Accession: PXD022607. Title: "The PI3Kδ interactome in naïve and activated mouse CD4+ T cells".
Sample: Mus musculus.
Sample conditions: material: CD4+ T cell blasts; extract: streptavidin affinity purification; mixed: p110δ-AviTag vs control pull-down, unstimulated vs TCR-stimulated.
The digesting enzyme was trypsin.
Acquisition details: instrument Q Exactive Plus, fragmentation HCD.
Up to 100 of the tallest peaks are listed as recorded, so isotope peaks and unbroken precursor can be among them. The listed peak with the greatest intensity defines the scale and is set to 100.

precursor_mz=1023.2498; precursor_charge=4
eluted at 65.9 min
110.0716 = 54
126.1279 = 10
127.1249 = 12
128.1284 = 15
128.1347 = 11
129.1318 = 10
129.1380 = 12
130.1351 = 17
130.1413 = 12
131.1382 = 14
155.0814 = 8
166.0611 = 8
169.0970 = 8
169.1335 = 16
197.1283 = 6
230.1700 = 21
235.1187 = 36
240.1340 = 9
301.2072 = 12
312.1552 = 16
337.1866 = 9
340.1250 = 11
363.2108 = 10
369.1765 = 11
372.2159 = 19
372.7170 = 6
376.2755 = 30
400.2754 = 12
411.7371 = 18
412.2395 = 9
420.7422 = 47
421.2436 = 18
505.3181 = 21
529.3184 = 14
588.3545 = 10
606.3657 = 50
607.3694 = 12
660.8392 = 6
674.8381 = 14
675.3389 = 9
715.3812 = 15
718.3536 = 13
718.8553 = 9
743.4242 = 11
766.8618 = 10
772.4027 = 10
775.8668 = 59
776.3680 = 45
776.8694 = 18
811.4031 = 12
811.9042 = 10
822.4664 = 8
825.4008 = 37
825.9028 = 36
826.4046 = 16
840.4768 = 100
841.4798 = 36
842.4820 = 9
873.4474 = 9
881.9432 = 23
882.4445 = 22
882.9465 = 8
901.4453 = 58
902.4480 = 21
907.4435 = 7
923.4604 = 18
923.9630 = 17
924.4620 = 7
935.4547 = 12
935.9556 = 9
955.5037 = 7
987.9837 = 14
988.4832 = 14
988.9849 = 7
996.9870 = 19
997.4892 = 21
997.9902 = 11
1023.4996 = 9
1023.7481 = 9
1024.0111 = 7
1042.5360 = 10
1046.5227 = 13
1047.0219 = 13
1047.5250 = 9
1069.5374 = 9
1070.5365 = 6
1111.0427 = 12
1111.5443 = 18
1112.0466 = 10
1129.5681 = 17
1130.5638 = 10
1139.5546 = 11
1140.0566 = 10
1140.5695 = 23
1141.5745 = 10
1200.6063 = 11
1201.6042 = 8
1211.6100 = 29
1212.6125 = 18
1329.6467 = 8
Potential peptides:
1. (+229.16)-AVEGEGEPAAAHSDVLTEVEGPVDTAEASSDPHTEK(+229.16) 0.99
Intensity explained: 95%; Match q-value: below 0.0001; Protein: A-kinase anchor protein 8 (Akap8, Q9DBR0); Residues: 584-619; Protein's organism: Mus musculus; Measured neutral mass: 4088.970 Da; Stretches of unproven order: G4-E5, P8-A9, T17-E18, P22-A26
Peak labels:
110.0716  imm. H
126.1279  reporter ion
127.1249  reporter ion
128.1284  reporter ion
128.1347  reporter ion
129.1318  reporter ion
129.1380  reporter ion
130.1351  reporter ion
130.1413  reporter ion
131.1382  reporter ion
155.0814  internal GP
169.0970  internal PA
169.1335  internal PV-CO
197.1283  internal PV
230.1700  cleaved tag
235.1187  internal PH
240.1340  internal PAA
301.2072  b1
312.1552  internal PVD
340.1250  internal HSD
363.2108  y4-H2O 2+
369.1765  internal EPAA
372.2159  y4 2+
372.7170  y4 2+ isotope
376.2755  y1
400.2754  b2
411.7371  y5-H2O 2+
412.2395  y5-H2O 2+ isotope
420.7422  y5 2+
421.2436  y5 2+ isotope
505.3181  y2
529.3184  b3
588.3545  y3-H2O
606.3657  y3
607.3694  y3 isotope
674.8381  b12 2+
675.3389  b12 2+ isotope
715.3812  b5
718.3536  b13 2+
718.8553  b13 2+ isotope
743.4242  y4
766.8618  b14-H2O 2+
772.4027  b6
775.8668  b14 2+
776.3680  b14 2+ isotope
776.8694  b14 2+ 2nd isotope
822.4664  y5-H2O
825.4008  b15 2+
825.9028  b15 2+ isotope
826.4046  b15 2+ 2nd isotope
840.4768  y5
841.4798  y5 isotope
842.4820  y5 2nd isotope
873.4474  a7
881.9432  b16 2+
882.4445  b16 2+ isotope
882.9465  b16 2+ 2nd isotope
901.4453  b7
902.4480  b7 isotope
923.4604  b17-H2O 2+
923.9630  b17-H2O 2+ isotope
924.4620  b17-H2O 2+ 2nd isotope
935.4547  y16 2+
935.9556  y16 2+ isotope
955.5037  y6
987.9837  b18-H2O 2+
988.4832  b18-H2O 2+ isotope
988.9849  b18-H2O 2+ 2nd isotope
996.9870  b18 2+
997.4892  b18 2+ isotope
997.9902  b18 2+ 2nd isotope
1042.5360  y7
1046.5227  b19 2+
1047.0219  b19 2+ isotope
1047.5250  b19 2+ 2nd isotope
1069.5374  b9
1070.5365  b9 isotope
1111.0427  b20 2+
1111.5443  b20 2+ isotope
1112.0466  b20 2+ 2nd isotope
1129.5681  y8
1130.5638  y8 isotope
1139.5546  b21 2+
1140.0566  b21 2+ isotope
1140.5695  b10
1141.5745  b10 isotope
1200.6063  y9
1201.6042  y9 isotope
1211.6100  b11
1212.6125  b11 isotope
1329.6467  y10